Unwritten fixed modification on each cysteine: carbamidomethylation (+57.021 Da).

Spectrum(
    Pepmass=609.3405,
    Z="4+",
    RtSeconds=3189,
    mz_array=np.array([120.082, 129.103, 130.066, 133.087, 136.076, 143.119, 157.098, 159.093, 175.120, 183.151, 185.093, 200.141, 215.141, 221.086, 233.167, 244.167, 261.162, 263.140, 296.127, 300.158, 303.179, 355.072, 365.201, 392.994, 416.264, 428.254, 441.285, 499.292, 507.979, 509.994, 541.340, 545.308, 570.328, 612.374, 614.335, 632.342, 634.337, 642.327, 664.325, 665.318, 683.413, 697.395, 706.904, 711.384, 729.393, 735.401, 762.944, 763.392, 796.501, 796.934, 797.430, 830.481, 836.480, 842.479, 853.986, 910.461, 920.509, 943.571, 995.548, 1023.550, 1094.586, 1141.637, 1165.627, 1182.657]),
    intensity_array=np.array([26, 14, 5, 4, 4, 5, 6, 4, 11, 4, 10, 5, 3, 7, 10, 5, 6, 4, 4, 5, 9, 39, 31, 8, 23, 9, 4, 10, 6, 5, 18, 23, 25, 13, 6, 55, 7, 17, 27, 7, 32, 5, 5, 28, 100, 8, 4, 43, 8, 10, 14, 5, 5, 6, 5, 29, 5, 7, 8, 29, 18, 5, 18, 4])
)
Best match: FRSSWVFIAAKGLELPSEIQR (confidence 99%)
Formula: C113H176N30O30; Precursor error: +6.6 ppm; Matched intensity: 64%; Bond coverage: 14 of 20; Protein match: Protein FAM3B (FAM3B, P58499); Protein positions: 184-204; Measured neutral mass: 2433.333 Da; Stretches of unproven order: F1-W5, G12-E14
Fragment matches: imm. F 120.082; int. PS-CO 157.098; imm. W 159.093; y1 175.120; int. PS 185.093; int. AK 200.141; int. FI-CO 233.167; int. FI 261.162; int. GLE 300.158; y2 303.179; y6++ 365.201; y3 416.264; int. KGLE 428.254; y4 545.308; y5-H2O 614.335; y5 632.342; b5 664.325; y13-H2O++ 697.395; y6 729.393; a6 735.401; y14++ 762.944; b6 763.392; b14++ 796.934; b14++ iso1 797.430; y15++ 836.480; y7 842.479; b7 910.461; a8 995.548; b8 1023.550; b9 1094.586; y10 1141.637; b10 1165.627

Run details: The sample originates from Homo sapiens. Peptides were produced with trypsin as the protease. Precursors were fragmented using HCD.